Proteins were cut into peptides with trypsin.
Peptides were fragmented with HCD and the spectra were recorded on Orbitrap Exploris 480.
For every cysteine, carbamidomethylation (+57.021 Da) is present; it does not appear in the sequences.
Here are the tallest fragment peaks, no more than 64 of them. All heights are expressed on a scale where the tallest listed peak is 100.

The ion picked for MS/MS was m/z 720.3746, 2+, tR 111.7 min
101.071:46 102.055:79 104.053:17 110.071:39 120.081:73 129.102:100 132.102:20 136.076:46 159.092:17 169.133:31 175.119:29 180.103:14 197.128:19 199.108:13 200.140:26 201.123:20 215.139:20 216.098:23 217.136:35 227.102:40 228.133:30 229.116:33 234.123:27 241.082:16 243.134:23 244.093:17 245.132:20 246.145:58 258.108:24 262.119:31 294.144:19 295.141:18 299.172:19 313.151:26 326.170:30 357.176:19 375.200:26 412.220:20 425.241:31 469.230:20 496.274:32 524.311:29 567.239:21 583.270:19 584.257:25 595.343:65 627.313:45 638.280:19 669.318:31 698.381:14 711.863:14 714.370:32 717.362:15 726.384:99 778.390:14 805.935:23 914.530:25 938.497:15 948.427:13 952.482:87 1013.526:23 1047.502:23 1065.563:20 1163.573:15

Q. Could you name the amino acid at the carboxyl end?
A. It is leucine or isoleucine (L/I).

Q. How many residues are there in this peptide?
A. Its length is 13 residues.

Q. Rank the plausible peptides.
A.
#1 VPEVVAMPELENL, probability 0.99

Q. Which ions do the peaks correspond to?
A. 726.384 = b7, 952.482 = b9, 102.055 = immonium E, 595.343 = b6, 246.145 = y2, 627.313 = internal PEVVAM, 229.116 = y2-NH3, 714.370 = y6, 496.274 = internal PEVVA, 425.241 = b4, 169.133 = a2, 326.170 = b3, 228.133 = y2-H2O, 524.311 = b5, 469.230 = internal PELE, 132.102 = y1, 1065.563 = b10, 357.176 = y3-H2O, 583.270 = internal PELEN, 197.128 = b2, 104.053 = immonium M, 711.863 = parent-NH3++

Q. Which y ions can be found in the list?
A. y1, y2 and y6.

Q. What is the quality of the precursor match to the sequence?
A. The m/z should be 720.3762 in theory, so the error is -2.2 ppm.